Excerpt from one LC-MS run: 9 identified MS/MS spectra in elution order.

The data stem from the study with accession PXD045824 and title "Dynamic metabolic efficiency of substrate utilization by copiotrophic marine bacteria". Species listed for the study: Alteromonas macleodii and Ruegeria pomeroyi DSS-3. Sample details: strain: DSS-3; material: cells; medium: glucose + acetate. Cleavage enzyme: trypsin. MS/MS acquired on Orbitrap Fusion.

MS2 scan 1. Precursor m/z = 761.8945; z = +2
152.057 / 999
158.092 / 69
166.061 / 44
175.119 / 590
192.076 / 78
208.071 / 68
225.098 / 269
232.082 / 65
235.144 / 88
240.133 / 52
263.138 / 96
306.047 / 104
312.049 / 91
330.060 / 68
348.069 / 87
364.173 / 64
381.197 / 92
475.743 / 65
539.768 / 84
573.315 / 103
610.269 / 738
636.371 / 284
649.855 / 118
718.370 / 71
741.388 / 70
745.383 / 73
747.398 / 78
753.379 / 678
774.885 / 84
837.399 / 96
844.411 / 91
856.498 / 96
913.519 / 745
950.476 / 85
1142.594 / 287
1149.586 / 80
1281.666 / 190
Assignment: SHRNDGGLIAGAQAR 0.99
Bond coverage: 10 of 14
Protein match: Tol-Pal system protein TolQ (tolQ, Q5LNU1)
Protein positions: 101-115
Precursor neutral mass: 1521.774 Da
Assignments:
y10	913.519
b5	610.269
prec-NH3 2+	753.379
y1	175.119
y12	1142.594
b2	225.098
y13-NH3	1281.666
y13 2+	649.855
y6	573.315
y9	856.498
b8	837.399
b3	381.197
b9	950.476
b11 2+	539.768
b12	1149.586
y14 2+	718.370
y1-NH3	158.092
b9 2+	475.743
b3-NH3	364.173

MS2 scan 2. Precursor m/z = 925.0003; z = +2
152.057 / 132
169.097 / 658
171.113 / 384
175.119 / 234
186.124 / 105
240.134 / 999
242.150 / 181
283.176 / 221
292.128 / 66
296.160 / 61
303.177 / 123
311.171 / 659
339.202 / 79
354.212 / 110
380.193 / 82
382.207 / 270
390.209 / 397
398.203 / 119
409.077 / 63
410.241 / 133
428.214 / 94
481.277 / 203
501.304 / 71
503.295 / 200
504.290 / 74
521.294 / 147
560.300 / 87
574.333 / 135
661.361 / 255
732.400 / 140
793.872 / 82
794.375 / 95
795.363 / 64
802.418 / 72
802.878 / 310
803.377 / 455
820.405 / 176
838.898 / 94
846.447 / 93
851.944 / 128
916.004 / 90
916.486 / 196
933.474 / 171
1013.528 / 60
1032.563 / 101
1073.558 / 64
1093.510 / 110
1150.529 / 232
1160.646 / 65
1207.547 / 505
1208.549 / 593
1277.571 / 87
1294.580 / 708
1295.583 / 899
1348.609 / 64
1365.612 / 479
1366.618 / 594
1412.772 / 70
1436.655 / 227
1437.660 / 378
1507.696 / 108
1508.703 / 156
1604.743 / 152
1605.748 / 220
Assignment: RLNHPSDVLKEGQEVK 0.90
Bond coverage: 7 of 15
Protein match: Polyribonucleotide nucleotidyltransferase (pnp, Q5LN23)
Protein positions: 661-676
Precursor neutral mass: 1847.986 Da
Assignments:
b7-NH3	803.377
prec-NH3 2+	916.486
b7	820.405
b4	521.294
b15 2+	851.944
b9	1032.563
prec-H2O 2+	916.004
y5	560.300
b14 2+	802.418
b10	1160.646
Probable second peptide in the scan: AVAPAAASGGC[Carbamidomethyl]SNASALSQR (2+), giving b2 171.113, y1 175.119, b3 242.150, y2 303.177, b4 339.202, y3 390.209, b5 410.241, b6 481.277, y4 503.295, y5 574.333, y6 661.361, y7 732.400, y8 846.447, y9 933.474, y10 1093.510, y11 1150.529, y12 1207.547, y13 1294.580, y14 1365.612, y15 1436.655, y16 1507.696, y17 1604.743

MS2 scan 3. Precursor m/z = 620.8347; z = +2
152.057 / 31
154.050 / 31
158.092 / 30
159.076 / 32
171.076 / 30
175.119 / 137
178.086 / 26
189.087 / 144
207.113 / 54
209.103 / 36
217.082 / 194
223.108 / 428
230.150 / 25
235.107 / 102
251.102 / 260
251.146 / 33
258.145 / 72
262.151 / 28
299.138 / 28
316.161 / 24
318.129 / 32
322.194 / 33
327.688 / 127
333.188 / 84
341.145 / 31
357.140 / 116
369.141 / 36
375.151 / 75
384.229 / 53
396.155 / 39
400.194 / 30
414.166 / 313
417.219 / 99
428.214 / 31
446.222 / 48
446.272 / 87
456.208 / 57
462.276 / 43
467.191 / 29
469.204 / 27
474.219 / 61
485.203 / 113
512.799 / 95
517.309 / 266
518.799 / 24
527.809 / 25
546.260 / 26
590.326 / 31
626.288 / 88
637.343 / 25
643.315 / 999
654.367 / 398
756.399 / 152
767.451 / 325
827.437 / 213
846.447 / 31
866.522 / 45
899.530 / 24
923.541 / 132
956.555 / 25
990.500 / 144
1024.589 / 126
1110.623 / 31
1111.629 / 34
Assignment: SETGVIHAIASR 0.99
Bond coverage: 10 of 11
Protein match: Oxidoreductase, Gfo/Idh/MocA family (SPO0865, Q5LV37)
Protein positions: 30-41
Precursor neutral mass: 1239.655 Da
Assignments:
y6	654.367
y7	767.451
y5	517.309
b2	217.082
a2	189.087
y1	175.119
y9	923.541
y6 2+	327.688
y10	1024.589
b4-H2O	357.140
y10 2+	512.799
y4	446.272
y3	333.188
b4	375.151
int TGV	258.145
b5	474.219
b5-H2O	456.208
y7 2+	384.229
a5	446.222
y8	866.522
y9 2+	462.276
int HA	209.103
b3	318.129
int TG	159.076
y1-NH3	158.092
y2	262.151
y6-NH3	637.343
y3-NH3	316.161
Probable second peptide in the scan: SYYAIPENQR (2+), giving b2 251.102, b3 414.166, y3 417.219, b4 485.203, y4 546.260, y5 643.315, y6 756.399, y7 827.437, y8 990.500

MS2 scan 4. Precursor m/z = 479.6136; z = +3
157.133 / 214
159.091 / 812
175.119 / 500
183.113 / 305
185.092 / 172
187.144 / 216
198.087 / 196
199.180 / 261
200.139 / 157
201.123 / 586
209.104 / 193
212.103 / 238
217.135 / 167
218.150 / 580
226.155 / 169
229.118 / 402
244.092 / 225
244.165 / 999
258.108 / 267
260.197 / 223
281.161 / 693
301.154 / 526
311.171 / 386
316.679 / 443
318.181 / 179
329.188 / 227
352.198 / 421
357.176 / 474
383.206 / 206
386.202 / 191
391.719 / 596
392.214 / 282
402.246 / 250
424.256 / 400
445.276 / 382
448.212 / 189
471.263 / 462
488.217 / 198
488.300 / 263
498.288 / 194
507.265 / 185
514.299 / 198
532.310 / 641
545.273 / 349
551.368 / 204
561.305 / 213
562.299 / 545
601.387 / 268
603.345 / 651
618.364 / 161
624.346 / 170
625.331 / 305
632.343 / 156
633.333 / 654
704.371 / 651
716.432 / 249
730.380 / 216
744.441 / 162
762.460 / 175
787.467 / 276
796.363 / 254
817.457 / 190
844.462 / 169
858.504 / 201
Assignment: QTVIHAALASGGLAK 0.99
Bond coverage: 8 of 14
Protein match: YlxR domain-containing protein (SPO0062, Q5LWL3)
Protein positions: 168-182
Precursor neutral mass: 1435.819 Da
Assignments:
b5-H2O 2+	281.161
b6-NH3	633.333
y7	603.345
b7-NH3	704.371
y6	532.310
y2-NH3	201.123
y2	218.150
b5-NH3	562.299
b6-H2O 2+	316.679
b7-H2O 2+	352.198
b4-H2O	424.256
b3-H2O	311.171
y5	445.276
y9	787.467
y8	716.432
b2-H2O	212.103
y10	858.504
y6-H2O	514.299
y11 2+	498.288
int HA	209.104
b8-NH3	817.457
y2-H2O	200.139

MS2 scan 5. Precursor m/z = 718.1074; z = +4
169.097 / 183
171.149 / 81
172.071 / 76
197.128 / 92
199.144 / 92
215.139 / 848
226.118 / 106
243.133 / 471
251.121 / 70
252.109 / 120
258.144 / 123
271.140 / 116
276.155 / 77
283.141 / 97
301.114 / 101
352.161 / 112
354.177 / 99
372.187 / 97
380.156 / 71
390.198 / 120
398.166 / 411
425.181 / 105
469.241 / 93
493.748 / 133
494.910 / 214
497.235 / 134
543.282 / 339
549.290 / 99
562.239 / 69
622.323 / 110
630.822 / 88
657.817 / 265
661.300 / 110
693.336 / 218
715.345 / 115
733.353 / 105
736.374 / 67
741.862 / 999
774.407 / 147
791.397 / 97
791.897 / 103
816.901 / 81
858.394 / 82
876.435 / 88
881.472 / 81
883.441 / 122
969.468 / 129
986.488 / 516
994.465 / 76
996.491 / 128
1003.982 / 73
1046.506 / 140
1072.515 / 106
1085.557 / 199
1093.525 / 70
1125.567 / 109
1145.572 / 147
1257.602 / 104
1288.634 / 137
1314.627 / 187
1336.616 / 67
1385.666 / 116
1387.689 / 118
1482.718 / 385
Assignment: LENGVTIHNFYVPAGGDVPDREVNEK 0.90
Bond coverage: 12 of 25
Protein match: Exodeoxyribonuclease III, putative (SPO3425, Q5LMY7)
Protein positions: 97-122
Precursor neutral mass: 2868.400 Da
Assignments:
y14 2+	741.862
a2	215.139
y8	986.488
b2	243.133
int PAGGD	398.166
y14	1482.718
y9 2+	543.282
y12 2+	657.817
y13 2+	693.336
y14 3+	494.910
y9	1085.557
y12	1314.627
int PA	169.097
y6	774.407
b11	1288.634
int PAGGDV	497.235
y8 2+	493.748
y8-NH3	969.468
y2-H2O	258.144
y3	390.198
int HN	252.109
b12	1387.689
int NGV	271.140
y13	1385.666
b10	1125.567
int PAG	226.118
int NFY	425.181
y14-NH3 2+	733.353
y11	1257.602
y15 2+ iso1	791.897
int ENG	301.114
int PAGG	283.141
y3-H2O	372.187
y15 2+	791.397
int VP	197.128
y24 3+	876.435
y2	276.155
int NG	172.071
int HNFY	562.239

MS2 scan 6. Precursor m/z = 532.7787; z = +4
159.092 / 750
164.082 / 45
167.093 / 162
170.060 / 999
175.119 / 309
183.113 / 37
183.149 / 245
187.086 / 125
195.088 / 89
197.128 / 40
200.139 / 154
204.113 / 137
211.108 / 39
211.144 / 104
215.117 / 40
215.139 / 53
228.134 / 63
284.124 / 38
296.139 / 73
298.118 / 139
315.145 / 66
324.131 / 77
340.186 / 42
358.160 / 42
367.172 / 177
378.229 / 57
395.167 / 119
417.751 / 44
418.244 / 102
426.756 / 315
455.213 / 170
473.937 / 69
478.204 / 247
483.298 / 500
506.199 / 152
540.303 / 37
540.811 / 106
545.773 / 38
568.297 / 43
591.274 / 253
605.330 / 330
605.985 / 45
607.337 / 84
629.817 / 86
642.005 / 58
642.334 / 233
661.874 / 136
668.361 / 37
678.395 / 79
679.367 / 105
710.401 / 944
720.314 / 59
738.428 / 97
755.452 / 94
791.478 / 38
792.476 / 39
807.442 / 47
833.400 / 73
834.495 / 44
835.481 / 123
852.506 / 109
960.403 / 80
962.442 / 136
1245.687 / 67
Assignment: WQAEGHPIEDLPPVIRDR 0.99
Bond coverage: 10 of 17
Protein match: 3-mercaptopyruvate sulfurtransferase (SPO3719, Q5LM45)
Protein positions: 127-144
Precursor neutral mass: 2127.086 Da
Assignments:
y12 2+	710.401
Imm-W	159.092
y8 2+	483.298
y10 2+	605.330
y7 2+	426.756
y1	175.119
int PI-CO	183.149
int PIED	455.213
int GH-CO	167.093
b2-NH3	298.118
y11 2+	661.874
y7-NH3	835.481
b7-NH3 2+	395.167
y7	852.506
y9 2+	540.811
int PI	211.144
y7-NH3 2+	418.244
y6-NH3	738.428
y6	755.452
int GH	195.088
int PPVIRD	678.395
int EGH	324.131
y12 3+	473.937
b2	315.145
y6 2+	378.229
y14 2+	807.442
y7-H2O	834.495
y7-H2O 2+	417.751
int PIEDL	568.297
int PIE	340.186
int IED	358.160
int PV	197.128

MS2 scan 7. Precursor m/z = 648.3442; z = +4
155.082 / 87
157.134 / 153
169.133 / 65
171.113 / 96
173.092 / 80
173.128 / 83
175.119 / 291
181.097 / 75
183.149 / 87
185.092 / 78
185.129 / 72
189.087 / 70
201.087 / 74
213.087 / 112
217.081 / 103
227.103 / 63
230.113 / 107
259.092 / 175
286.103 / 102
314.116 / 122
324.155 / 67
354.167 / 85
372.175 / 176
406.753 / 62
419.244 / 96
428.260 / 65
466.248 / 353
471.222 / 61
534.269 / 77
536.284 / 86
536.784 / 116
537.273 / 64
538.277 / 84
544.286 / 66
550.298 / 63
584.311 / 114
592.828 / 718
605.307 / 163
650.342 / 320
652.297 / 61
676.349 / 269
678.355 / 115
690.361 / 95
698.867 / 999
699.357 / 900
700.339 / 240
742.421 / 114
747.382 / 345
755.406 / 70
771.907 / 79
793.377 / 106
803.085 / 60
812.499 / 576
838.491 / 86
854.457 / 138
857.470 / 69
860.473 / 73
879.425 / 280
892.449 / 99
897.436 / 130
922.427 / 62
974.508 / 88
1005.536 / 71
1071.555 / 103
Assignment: AIPPEFLDPTLPDGSANPLSQVRR 0.90
Bond coverage: 8 of 23
Protein match: Tyrosinase domain protein (SPO1405, Q5LTK9)
Protein positions: 132-155
Precursor neutral mass: 2589.348 Da
Assignments:
y13 2+	698.867
y11 2+	592.828
y13 3+	466.248
y12 2+	650.342
y1	175.119
a2	157.134
y16 2+	854.457
y11-NH3 2+	584.311
y13-NH3 2+	690.361
y7-NH3	838.491
b2	185.129
y14 2+	755.406
int PPE	324.155
y7 2+	428.260
int PPEF	471.222
Probable second peptide in the scan: SESVGIIGAGPGGLAAADMLR (3+), giving b2 217.081, y3 419.244, y4 534.269, y5 605.307, y6 676.349, y7 747.382, y10 974.508, y11 1071.555

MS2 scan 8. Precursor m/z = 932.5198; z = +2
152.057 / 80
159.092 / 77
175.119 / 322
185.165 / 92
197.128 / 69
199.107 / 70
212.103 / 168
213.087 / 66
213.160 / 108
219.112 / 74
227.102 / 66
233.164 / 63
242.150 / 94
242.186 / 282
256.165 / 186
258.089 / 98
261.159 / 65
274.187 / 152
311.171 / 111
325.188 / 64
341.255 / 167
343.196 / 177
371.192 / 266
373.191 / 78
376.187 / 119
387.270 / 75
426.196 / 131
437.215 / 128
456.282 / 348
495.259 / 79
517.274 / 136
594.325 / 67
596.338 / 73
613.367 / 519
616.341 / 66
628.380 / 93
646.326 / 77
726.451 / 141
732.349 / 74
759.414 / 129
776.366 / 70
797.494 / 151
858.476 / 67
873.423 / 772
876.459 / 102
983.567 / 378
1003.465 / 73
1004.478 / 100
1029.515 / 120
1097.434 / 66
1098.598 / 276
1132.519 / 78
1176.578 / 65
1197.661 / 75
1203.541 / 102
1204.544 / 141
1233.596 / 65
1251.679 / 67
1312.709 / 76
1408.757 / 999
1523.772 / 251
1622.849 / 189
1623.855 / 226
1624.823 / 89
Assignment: IKVDPNVDWAIPELVR 0.99
Bond coverage: 12 of 15
Protein match: Branched-chain amino acid ABC transporter, periplasmic branched-chain amino acid-binding protein (SPO3705, Q5LM59)
Protein positions: 362-377
Precursor neutral mass: 1863.025 Da
Assignments:
y12	1408.757
y5	613.367
y8	983.567
b4	456.282
y1	175.119
b2	242.186
y9	1098.598
y13	1523.772
y14 iso1	1623.855
y14	1622.849
int KVD	343.196
int PN	212.103
b3	341.255
y2	274.187
y7	797.494
y6	726.451
int VDPN	426.196
int PNV	311.171
int LV	213.160
int LV-CO	185.165
Imm-W	159.092
y3	387.270
y10	1197.661
y5-NH3	596.338
int PE-CO	199.107
b11	1251.679
int DP	213.087
int PE	227.102
Probable second peptide in the scan: QLVNGVVEGIGGYGNC[Carbamidomethyl]FGVPC[Carbamidomethyl]VGGEVR (3+), giving b2 242.150, y5 517.274, y6 616.341, y7 776.366, y8 873.423, y10 1029.515, y11 1176.578

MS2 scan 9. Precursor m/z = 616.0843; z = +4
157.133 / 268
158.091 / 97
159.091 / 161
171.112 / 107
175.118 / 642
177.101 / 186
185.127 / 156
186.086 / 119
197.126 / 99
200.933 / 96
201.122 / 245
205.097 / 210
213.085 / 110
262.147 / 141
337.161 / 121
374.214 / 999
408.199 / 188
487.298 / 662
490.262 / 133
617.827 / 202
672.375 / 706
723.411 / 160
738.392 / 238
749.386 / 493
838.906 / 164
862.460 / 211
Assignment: GAAHAIDILQKDIESNLGQLGAAR 0.90
Bond coverage: 8 of 23
Protein match: FMN-dependent alpha-hydroxy acid dehydrogenase family protein (SPO1172, Q5LU86)
Protein positions: 344-367
Precursor neutral mass: 2460.308 Da
Assignments:
y4	374.214
y7	672.375
y5	487.298
y1	175.118
b8	749.386
int AI-CO	157.133
b14 2+	738.392
b5	408.199
int AI	185.127
b4	337.161
int GQ	186.086
int LG	171.112
y1-NH3	158.091